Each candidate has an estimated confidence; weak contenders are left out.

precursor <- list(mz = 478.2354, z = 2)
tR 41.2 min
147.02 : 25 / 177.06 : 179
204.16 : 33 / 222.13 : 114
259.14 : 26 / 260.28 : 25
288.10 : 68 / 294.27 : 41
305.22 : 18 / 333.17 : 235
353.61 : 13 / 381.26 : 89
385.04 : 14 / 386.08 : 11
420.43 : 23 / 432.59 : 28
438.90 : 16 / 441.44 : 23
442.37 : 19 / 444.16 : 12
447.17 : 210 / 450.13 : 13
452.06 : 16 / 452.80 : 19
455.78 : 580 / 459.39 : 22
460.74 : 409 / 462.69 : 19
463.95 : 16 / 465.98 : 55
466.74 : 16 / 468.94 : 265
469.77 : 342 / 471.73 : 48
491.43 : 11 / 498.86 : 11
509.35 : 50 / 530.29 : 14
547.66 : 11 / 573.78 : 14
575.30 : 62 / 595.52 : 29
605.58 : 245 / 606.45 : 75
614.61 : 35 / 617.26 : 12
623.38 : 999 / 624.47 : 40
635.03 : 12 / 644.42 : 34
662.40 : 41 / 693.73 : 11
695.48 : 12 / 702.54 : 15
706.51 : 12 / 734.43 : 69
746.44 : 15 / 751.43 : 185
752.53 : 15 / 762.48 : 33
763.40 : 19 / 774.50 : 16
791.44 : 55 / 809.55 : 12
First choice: [Carbamidomethyl]-FQNQSFK
Probability: 90%
Calculated monoisotopic mass: 954.4559 Da; Backbone bonds with an ion: 6 of 6; Source protein: 5-methyltetrahydropteroyltriglutamate--homocysteine methyltransferase (metE, A6QE38); Residues whose order the peaks leave open: none
Fragment assignments: 147.02 [y1] | 177.06 [a1] | 294.27 [y2] | 333.17 [b2] | 381.26 [y3] | 447.17 [b3] | 468.94 [parent-H2O++] | 509.35 [y4] | 575.30 [b4] | 623.38 [y5] | 624.47 [y5 isotope] | 644.42 [b5-H2O] | 662.40 [b5] | 734.43 [y6-NH3] | 751.43 [y6] | 752.53 [y6 isotope] | 791.44 [b6-H2O]

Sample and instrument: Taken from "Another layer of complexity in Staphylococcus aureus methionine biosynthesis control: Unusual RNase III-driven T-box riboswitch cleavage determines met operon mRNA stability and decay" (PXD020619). The analysed material came from Staphylococcus aureus subsp. aureus str. Newman. enzyme=trypsin. The peptide ions were fragmented by CID. Fragments were measured at unit resolution, so match them within 0.5 m/z.